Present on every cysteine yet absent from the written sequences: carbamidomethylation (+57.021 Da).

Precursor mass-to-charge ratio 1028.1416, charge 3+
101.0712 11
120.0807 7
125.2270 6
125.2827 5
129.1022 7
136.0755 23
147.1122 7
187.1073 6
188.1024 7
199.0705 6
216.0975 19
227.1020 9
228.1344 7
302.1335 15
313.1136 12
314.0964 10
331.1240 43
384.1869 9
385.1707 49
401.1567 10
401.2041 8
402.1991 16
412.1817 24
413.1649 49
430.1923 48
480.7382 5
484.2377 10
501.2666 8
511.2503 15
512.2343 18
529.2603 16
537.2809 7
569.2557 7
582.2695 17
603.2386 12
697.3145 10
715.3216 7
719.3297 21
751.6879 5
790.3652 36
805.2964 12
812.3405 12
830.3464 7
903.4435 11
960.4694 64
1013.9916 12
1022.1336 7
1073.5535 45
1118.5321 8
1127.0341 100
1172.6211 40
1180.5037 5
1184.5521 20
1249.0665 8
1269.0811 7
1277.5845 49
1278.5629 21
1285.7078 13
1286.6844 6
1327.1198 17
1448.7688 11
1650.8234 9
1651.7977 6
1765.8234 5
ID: QSDVVGEDPEFNDSDYIVLGIAHCFQK, very high
Error: +0.1 ppm
Intensity explained: 84%
Observed mass: 3081.403 Da
Peptide ends: one end was not made by the enzyme
Order not fixed by the main ion series: Q1-S2, P9-E10, F11-D13, S14-D15, C24-Q26
Peak identities: {"101.0712": "a1", "120.0807": "imm. F", "129.1022": "y1-H2O", "136.0755": "imm. Y", "147.1122": "y1", "188.1024": "a2", "199.0705": "b2-NH3", "216.0975": "b2", "227.1020": "int PE", "302.1335": "int SDV", "313.1136": "b3-H2O", "314.0964": "b3-NH3", "331.1240": "b3", "401.2041": "int SDVV", "402.1991": "a4", "412.1817": "b4-H2O", "413.1649": "b4-NH3", "430.1923": "b4", "480.7382": "y8 2+", "501.2666": "a5", "511.2503": "b5-H2O", "512.2343": "b5-NH3", "529.2603": "b5", "537.2809": "y9 2+", "569.2557": "b6-NH3", "582.2695": "y4", "603.2386": "int PEFND", "697.3145": "b7-H2O", "715.3216": "b7", "719.3297": "y5", "790.3652": "y6", "812.3405": "b8-H2O", "830.3464": "b8", "903.4435": "y7", "960.4694": "y8", "1013.9916": "y17 2+", "1022.1336": "prec-H2O 3+", "1073.5535": "y9", "1127.0341": "y19 2+", "1172.6211": "y10", "1184.5521": "y20 2+", "1249.0665": "y21 2+", "1277.5845": "y22 2+", "1285.7078": "y11", "1327.1198": "y23 2+", "1448.7688": "y12", "1650.8234": "y14"}

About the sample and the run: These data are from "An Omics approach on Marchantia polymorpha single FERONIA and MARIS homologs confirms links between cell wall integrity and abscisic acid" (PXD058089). Source species: Marchantia polymorpha. The sample: run type: fraction series; material: thallus with rhizoids; pooled conditions: Tak-1, Tak-2, Mpfer-1, Mpmri-1; extract: strong cation exchange fractionation; fraction: SCX fraction 7. Protein cleavage by trypsin. The fragmentation method was HCD, and the measurements were made on Q Exactive Plus.